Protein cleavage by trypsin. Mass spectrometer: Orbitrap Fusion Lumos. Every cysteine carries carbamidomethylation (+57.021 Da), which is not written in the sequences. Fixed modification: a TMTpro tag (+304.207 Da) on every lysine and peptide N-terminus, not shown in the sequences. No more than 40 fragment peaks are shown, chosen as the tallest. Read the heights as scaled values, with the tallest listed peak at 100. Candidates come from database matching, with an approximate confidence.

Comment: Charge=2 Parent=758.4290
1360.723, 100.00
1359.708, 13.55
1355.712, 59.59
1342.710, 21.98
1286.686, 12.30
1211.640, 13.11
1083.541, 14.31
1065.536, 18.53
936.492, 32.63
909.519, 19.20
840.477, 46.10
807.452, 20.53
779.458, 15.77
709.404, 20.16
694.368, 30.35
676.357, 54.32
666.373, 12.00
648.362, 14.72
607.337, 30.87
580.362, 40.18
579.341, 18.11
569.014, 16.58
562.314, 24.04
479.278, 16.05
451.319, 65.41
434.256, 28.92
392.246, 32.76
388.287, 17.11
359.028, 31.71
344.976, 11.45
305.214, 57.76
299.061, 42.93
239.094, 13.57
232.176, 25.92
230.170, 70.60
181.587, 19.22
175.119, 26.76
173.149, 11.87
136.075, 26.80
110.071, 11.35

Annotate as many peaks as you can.
- 305.214: tag ion
- 392.246: b(1)
- 451.319: y(1)
- 479.278: b(2)
- 579.341: a(3)
- 580.362: y(2)
- 607.337: b(3)
- 666.373: a(4)
- 676.357: b(4)-H2O
- 694.368: b(4)
- 709.404: y(3)
- 779.458: a(5)
- 807.452: b(5)
- 909.519: y(5)
- 936.492: b(6)
- 1065.536: b(7)

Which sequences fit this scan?
1) SSQSLEEK	firm, 99%

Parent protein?
Apoptotic chromatin condensation inducer in the nucleus (Acin1, Q9JIX8), residues 379 to 386.

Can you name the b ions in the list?
b1, b2, b3, b4, b5, b6 and b7.

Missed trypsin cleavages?
None.